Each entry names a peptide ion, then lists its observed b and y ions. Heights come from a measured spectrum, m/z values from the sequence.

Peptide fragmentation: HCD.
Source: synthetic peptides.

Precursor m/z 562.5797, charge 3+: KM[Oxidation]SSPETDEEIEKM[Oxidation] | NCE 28
-----
	166.053:100% "y1"
	268.641:4% "y4 2+"
	276.138:2% "b2"
	294.148:14% "y2"
	338.652:6% "b6 2+"
	389.176:4% "b7 2+"
	423.191:19% "y3"
	446.689:3% "b8 2+"
	450.202:10% "b4"
	505.721:3% "y8 2+"
	511.211:6% "b9 2+"
	536.275:25% "y4"
	575.732:7% "b10 2+"
	618.769:3% "y10 2+"
	632.274:2% "b11 2+"
	665.317:17% "y5"
	676.297:19% "b6"
	760.843:43% "b13 2+"
	777.345:9% "b7"
	794.360:6% "y6"
	892.372:9% "b8"
	909.387:5% "y7"
	1010.435:3% "y8"
	1021.414:4% "b9"
	1150.457:3% "b10"
-----

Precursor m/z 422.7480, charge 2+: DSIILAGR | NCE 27
-----
	175.119:3% "y1"
	203.066:9% "b2"
	232.140:6% "y2"
	265.176:2% "y5 2+"
	303.178:26% "y3"
	316.150:18% "b3"
	321.719:2% "y6 2+"
	416.262:78% "y4"
	429.234:6% "b4"
	529.346:100% "y5"
	642.430:17% "y6"
-----

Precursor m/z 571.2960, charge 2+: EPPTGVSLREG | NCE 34
-----
	205.082:1% "y2"
	227.103:8% "b2"
	324.155:1% "b3"
	330.687:1% "y6 2+"
	361.183:10% "y3"
	409.722:1% "y8 2+"
	458.248:31% "y9 2+"
	474.267:10% "y4"
	506.775:31% "y10 2+"
	561.299:76% "y5"
	581.293:1% "b6"
	660.367:20% "y6"
	717.389:60% "y7"
	818.437:47% "y8"
	915.489:100% "y9"
-----

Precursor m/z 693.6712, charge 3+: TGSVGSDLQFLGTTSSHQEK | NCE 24
-----
	147.113:1% "y1"
	159.076:13% "b2"
	246.108:19% "b3"
	276.155:1% "y2"
	345.177:7% "b4"
	358.172:1% "y6 2+"
	402.198:2% "b5"
	404.214:1% "y3"
	408.696:1% "y7 2+"
	459.220:1% "y8 2+"
	487.731:4% "y9 2+"
	541.273:2% "y4"
	544.273:2% "y10 2+"
	604.257:1% "b7"
	617.807:3% "y11 2+"
	628.305:2% "y5"
	681.836:3% "y12 2+"
	715.337:3% "y6"
	717.341:1% "b8"
	738.378:5% "y13 2+"
	795.892:7% "y14 2+"
	816.385:4% "y7"
	838.400:1% "b17 2+"
	839.408:16% "y15 2+"
	845.400:3% "b9"
	867.918:100% "y16 2+"
	917.453:24% "y17 2+"
	960.969:16% "y18 2+"
	974.454:16% "y9"
	989.479:6% "y19 2+"
	992.468:2% "b10"
	1087.538:4% "y10"
	1105.552:1% "b11"
	1234.606:3% "y11"
	1362.665:1% "y12"
-----

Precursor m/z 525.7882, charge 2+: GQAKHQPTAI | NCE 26
-----
	132.102:70% "y1"
	186.087:49% "b2"
	203.139:20% "y2"
	385.219:23% "b4"
	401.239:84% "y4"
	424.722:64% "b8 2+"
	433.248:12% "y8 2+"
	460.241:83% "b9 2+"
	650.337:100% "b6"
	666.357:18% "y6"
	794.452:16% "y7"
	865.489:35% "y8"
-----

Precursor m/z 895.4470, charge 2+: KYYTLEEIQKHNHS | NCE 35
-----
	106.050:13% "y1"
	243.109:78% "y2"
	292.166:25% "b2"
	357.152:64% "y3"
	455.229:39% "b3"
	494.211:100% "y4"
	617.812:14% "y10 2+"
	622.306:47% "y5"
	749.868:23% "y12 2+"
	750.364:33% "y6"
	798.403:17% "b6"
	842.926:17% "b13 2+"
	863.448:39% "y7"
	927.446:19% "b7"
	992.491:46% "y8"
	1040.530:15% "b8"
	1121.533:35% "y9"
	1168.589:14% "b9"
	1234.617:19% "y10"
	1335.665:25% "y11"
-----